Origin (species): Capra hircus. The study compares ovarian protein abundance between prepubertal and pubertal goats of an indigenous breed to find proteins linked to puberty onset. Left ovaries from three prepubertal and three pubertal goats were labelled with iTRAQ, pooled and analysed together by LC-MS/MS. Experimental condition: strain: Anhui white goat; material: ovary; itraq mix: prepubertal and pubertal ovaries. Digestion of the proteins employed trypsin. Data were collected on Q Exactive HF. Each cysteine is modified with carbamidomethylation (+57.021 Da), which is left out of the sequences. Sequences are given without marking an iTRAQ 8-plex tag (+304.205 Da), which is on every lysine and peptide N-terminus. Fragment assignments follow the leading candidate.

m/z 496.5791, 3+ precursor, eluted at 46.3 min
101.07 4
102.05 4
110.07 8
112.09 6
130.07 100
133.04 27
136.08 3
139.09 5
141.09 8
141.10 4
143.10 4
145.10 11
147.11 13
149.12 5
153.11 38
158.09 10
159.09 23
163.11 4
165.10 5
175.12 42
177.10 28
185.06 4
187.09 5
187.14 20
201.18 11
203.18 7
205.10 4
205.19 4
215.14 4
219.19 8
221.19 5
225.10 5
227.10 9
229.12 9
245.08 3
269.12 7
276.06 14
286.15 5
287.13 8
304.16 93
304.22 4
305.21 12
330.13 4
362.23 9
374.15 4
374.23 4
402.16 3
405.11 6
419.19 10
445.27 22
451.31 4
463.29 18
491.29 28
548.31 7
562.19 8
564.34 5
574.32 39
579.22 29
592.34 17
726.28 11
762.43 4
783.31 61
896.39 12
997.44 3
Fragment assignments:
ion	m/z
y2	304.16
y6	783.31
y1	175.12
b2-H2O	574.32
y4	579.22
int GF-CO	177.10
b1	491.29
imm. C(cam)	133.04
imm. W	159.09
int TL-CO	187.14
b2	592.34
int CD	276.06
y7	896.39
tag ion	305.21
y5	726.28
y3	419.19
y1-NH3	158.09
y2-NH3	287.13
y4-NH3	562.19
imm. R-NH3	112.09
int CDE	405.11
y2-H2O	286.15
a2	564.34
imm. E	102.05
int GF	205.10
int TL	215.14
y8	997.44
int DE	245.08
y3-NH3	402.16
ID: WTLGFCDER [firm]
PTMs: only the fixed ones
Elemental formula: C59[13C]7H98N17[15N]O19S
Mass error: -1.8 ppm
Bonds covered: 8 of 8
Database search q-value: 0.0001
Protein: 6-phosphogluconolactonase (PGLS, A0A452FZQ9)
Stretches of unproven order: none